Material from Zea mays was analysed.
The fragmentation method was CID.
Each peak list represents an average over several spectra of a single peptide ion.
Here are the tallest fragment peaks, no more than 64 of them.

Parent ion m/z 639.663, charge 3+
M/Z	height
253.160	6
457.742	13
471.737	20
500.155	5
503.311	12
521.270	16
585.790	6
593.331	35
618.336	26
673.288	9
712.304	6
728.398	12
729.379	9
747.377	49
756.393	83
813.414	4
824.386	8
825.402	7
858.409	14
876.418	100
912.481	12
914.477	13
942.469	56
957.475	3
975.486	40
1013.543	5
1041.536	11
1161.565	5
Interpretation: LRPPEYWVEEDGSIVK, probability 99%
Modified residues: none
Formula: C88H133N21O27
Matched intensity: 90%
Backbone bonds with an ion: 8 of 15
Order taken from the database: L1-R2, P3-E5, G12-K16
Peak annotations: y8 876.418; b6 756.393; b7 942.469; y7 747.377; y9 975.486; b5 593.331; y6 618.336; b7++ 471.737; b8++ 521.270; y8-H2O 858.409; a7 914.477; y5 503.311; a6 728.398; b8 1041.536; PPEYW internal 673.288; y14++ 824.386; b2-NH3 253.160; b9++ 585.790; a8 1013.543; y10 1161.565; y9-H2O 957.475